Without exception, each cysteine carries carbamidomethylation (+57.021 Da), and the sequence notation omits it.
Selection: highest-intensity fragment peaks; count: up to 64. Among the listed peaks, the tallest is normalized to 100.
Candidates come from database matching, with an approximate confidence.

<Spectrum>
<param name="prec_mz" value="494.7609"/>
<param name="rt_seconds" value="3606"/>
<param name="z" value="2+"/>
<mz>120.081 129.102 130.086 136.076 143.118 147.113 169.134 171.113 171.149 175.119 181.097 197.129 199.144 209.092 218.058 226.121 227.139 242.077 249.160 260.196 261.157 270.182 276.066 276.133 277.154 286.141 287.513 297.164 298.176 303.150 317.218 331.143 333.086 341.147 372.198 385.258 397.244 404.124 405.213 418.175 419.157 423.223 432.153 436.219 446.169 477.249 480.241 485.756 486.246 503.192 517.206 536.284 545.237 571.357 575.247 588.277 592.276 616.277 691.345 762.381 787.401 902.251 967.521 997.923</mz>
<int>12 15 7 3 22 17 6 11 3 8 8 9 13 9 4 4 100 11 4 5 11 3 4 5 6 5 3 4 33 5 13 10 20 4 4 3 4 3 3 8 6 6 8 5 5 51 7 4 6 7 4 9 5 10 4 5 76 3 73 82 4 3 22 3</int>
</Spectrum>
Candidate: [Formyl]-VVAVDCGIK
Assignment confidence: high, 85%
Close rivals: none found
Modifications: formylation on the N-terminus; Bonds covered: 7 of 8; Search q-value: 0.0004; Protein: Carbamoyl-phosphate synthase [ammonia], mitochondrial (Cps1, Q8C196); Protein positions: 220-228; Organism: Mus musculus; Neutral mass: 987.507 Da; Order not fixed by the main ion series: V1-V2
Peaks accounted for:
| m/z | ion |
|---|---|
| 147.113 | y1 |
| 260.196 | y2 |
| 317.218 | y3 |
| 477.249 | y4 |
| 592.276 | y5 |
| 691.345 | y6 |
| 762.381 | y7 |
| 227.139 | b2 |
| 298.176 | b3 |
| 397.244 | b4 |
| 129.102 | y1-H2O |
| 130.086 | y1-NH3 |
| 575.247 | y5-NH3 |
| 199.144 | a2 |
| 270.182 | a3 |
| 485.756 | precursor-H2O^2 |
| 486.246 | precursor-NH3^2 |
| 143.118 | int. VA-CO |
| 171.113 | int. VA |
| 218.058 | int. CG |
| 276.066 | int. DC |
| 286.141 | int. AVD |
| 331.143 | int. CGI |
| 333.086 | int. DCG |
| 432.153 | int. VDCG |
| 446.169 | int. AVDC |

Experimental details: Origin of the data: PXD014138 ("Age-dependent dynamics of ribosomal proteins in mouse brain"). The analysed material came from Mus musculus. The sample: strain: CD-1 IGS. For digestion, trypsin was used. The peptides were measured on Orbitrap Fusion.